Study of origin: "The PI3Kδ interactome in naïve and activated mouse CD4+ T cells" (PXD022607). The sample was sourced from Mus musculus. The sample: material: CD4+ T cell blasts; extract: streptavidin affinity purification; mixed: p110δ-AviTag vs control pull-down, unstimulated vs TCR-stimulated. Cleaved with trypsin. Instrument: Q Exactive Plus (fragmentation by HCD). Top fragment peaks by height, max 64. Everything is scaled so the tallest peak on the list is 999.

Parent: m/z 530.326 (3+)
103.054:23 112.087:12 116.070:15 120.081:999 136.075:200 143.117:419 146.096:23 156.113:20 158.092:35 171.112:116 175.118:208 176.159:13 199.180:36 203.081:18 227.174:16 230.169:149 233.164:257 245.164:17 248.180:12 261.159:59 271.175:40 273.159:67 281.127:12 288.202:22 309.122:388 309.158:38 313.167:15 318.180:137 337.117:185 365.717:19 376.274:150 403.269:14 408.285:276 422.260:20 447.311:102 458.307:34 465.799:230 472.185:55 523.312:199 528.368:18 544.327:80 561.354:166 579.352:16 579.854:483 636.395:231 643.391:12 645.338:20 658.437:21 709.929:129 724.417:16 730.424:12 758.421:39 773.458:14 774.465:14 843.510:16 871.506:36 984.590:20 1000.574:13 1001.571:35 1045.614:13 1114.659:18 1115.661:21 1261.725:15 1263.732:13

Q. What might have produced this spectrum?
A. GLFIIDDK[TMT6plex]GILR [confident]

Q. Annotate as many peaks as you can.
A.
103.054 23 ?
112.087 12 R-NH3 immonium
116.070 15 ?
120.081 999 F immonium
136.075 200 ?
143.117 419 a2
146.096 23 ?
156.113 20 ?
158.092 35 y1-NH3
171.112 116 b2
175.118 208 y1
176.159 13 ?
199.180 36 int(II-CO)
203.081 18 ?
227.174 16 int(II)
230.169 149 whole tag
233.164 257 int(LF-CO)
245.164 17 ?
248.180 12 ?
261.159 59 int(LF)
271.175 40 y2-NH3
273.159 67 ?
281.127 12 ?
288.202 22 y2
309.122 388 ?
309.158 38 ?
313.167 15 ?
318.180 137 b3
337.117 185 ?
365.717 19 ?
376.274 150 ?
403.269 14 ?
408.285 276 y5(2+)
422.260 20 ?
447.311 102 ?
458.307 34 y4
465.799 230 y6(2+)
472.185 55 ?
523.312 199 y7(2+)
528.368 18 int(K[TMT6plex]GI)
544.327 80 ?
561.354 166 ?
579.352 16 ?
579.854 483 y8(2+)
636.395 231 y9(2+)
643.391 12 int(DK[TMT6plex]GI)
645.338 20 int(DDK[TMT6plex]G)
658.437 21 ?
709.929 129 y10(2+)
724.417 16 ?
730.424 12 ?
758.421 39 ?
773.458 14 ?
774.465 14 ?
843.510 16 ?
871.506 36 ?
984.590 20 ?
1000.574 13 ?
1001.571 35 ?
1045.614 13 y7
1114.659 18 ?
1115.661 21 ?
1261.725 15 ?
1263.732 13 ?